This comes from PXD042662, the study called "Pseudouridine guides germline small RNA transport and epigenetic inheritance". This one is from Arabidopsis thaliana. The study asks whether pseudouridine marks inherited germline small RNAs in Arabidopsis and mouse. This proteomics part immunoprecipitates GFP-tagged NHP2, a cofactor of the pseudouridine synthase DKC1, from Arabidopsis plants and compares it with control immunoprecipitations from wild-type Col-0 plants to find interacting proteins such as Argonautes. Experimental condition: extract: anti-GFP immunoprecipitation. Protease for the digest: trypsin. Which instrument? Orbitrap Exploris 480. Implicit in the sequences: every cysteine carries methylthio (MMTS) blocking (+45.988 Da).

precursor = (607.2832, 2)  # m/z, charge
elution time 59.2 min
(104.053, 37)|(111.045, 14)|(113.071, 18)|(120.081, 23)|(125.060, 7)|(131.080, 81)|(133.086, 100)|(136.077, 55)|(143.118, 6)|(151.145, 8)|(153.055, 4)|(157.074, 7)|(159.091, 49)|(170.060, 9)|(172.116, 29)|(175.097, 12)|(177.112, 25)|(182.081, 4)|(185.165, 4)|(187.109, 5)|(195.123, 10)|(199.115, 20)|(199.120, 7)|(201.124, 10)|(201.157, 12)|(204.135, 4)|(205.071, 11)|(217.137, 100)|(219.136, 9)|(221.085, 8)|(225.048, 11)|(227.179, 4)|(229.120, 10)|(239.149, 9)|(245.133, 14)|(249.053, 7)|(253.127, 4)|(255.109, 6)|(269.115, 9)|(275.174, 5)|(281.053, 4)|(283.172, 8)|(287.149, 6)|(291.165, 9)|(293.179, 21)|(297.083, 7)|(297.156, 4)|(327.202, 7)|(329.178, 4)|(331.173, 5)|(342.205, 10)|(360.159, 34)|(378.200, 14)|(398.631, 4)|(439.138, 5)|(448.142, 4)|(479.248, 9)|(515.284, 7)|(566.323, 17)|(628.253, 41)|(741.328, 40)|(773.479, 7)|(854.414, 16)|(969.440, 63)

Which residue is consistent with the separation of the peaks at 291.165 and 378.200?
Spacing 87.035 -> serine (S), residue mass 87.032.

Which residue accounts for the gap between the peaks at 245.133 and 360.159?
The gap equals 115.026 and corresponds to aspartate (D), which has a residue mass of 115.027.

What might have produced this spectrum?
MIDILCTSSGK - 99%

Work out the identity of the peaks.
imm(M) (104.053), y2-17 (187.109), y2 (204.135), a2 (217.137), b2 (245.133), y3 (291.165), internal-IDI (342.205), b3 (360.159), y4 (378.200), y5 (479.248), y7 (741.328), y8 (854.414), y9 (969.440)

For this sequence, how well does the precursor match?
The calculated m/z is 607.2849, so the error is -2.8 ppm.

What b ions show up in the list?
b2 and b3.

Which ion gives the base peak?
The annotation at m/z 217.137 is a2, which stands for the first 2 residues (MI), charge 1+, minus CO.